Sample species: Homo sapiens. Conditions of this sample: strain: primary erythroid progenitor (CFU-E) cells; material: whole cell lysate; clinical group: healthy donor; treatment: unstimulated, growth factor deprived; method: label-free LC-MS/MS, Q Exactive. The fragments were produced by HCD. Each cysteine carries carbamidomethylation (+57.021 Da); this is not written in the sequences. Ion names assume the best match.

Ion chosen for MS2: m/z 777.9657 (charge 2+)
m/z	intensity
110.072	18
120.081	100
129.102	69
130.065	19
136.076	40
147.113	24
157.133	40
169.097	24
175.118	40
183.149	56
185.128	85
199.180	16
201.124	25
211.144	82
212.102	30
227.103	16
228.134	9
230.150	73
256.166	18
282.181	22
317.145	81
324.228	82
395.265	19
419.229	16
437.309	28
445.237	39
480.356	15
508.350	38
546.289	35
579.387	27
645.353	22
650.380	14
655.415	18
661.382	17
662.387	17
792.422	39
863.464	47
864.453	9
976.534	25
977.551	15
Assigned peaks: y3 317.145 | y4 445.237 | y5 546.289 | y6 645.353 | y7 792.422 | y8 863.464 | y9 976.534 | y12^2+ 650.380 | b2 185.128 | b3 256.166 | b6 579.387 | a2 157.133 | AP internal 169.097 | PL-CO internal 183.149 | VT internal 201.124 | PL internal 211.144 | PN internal 212.102 | TK internal 230.150 | LAP internal 282.181 | PLL internal 324.228 | LAPL internal 395.265 | AFVT internal 419.229 | PLLL internal 437.309 | PLLLA internal 508.350 | PLLLAF internal 655.415 | imm. F 120.081
Top candidate: ALAPLLLAFVTKPNS
Match probability: 99%
Other possibilities: none found
Mods: none
Calculated monoisotopic mass: 1553.9181 Da
Matched intensity: 77%
Protein: Ran GTPase-activating protein 1 (RANGAP1, P46060)
Location: 554-568
Order not fixed by the main ion series: A1-L2, P4-L6, P13-S15